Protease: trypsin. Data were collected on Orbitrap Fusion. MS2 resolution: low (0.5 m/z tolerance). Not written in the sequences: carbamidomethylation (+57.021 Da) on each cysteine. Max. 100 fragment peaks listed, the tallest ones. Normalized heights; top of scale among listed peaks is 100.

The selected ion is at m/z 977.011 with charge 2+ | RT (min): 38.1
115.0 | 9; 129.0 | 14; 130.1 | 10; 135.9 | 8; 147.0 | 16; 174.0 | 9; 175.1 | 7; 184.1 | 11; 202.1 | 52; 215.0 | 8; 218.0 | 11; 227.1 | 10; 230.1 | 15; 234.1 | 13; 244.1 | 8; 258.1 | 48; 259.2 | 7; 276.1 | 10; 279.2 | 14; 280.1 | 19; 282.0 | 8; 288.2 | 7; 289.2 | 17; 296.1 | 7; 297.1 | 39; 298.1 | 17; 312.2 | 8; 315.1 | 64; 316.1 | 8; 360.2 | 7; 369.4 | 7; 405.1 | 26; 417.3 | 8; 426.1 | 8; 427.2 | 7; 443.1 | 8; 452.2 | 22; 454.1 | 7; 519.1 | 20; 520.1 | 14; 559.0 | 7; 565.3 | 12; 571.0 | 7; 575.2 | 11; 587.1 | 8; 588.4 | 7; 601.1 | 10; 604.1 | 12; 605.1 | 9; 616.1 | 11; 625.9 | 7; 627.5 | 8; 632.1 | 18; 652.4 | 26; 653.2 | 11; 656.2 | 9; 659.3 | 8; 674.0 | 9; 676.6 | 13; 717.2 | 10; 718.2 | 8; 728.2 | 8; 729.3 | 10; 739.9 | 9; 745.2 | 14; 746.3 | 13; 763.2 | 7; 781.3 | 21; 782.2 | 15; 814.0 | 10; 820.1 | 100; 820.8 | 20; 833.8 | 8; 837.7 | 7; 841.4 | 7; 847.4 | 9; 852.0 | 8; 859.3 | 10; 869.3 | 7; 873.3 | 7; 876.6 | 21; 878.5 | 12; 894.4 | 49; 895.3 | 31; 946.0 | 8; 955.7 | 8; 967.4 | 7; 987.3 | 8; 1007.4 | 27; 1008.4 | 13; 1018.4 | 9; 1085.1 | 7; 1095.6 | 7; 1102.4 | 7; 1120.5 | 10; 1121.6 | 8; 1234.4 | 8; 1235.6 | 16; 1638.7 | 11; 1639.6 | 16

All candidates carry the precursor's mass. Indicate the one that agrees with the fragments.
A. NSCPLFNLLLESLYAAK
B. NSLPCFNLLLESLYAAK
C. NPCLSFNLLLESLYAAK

B, NSLPCFNLLLESLYAAK. Matched b and y ions stand at 15 for A, 18 for B and 13 for C.

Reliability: very strong, 99%
Explained peaks:
  820.1 y14^2
  315.1 b3
  202.1 b2
  894.4 y8
  297.1 b3-H2O
  895.3 y8+i
  1007.4 y9
  652.4 y6
  452.2 y4
  781.3 y7
  876.6 y15^2
  289.2 y3
  147.0 y1
  129.0 y1-H2O
  1008.4 y9+i
  565.3 y5
  184.1 b2-H2O
  1638.7 y14
  653.2 y6+i
  218.0 y2
  1120.5 y10
  174.0 a2
  1234.4 y11
  135.9 imm Y
  1121.6 y10+i
  763.2 y7-H2O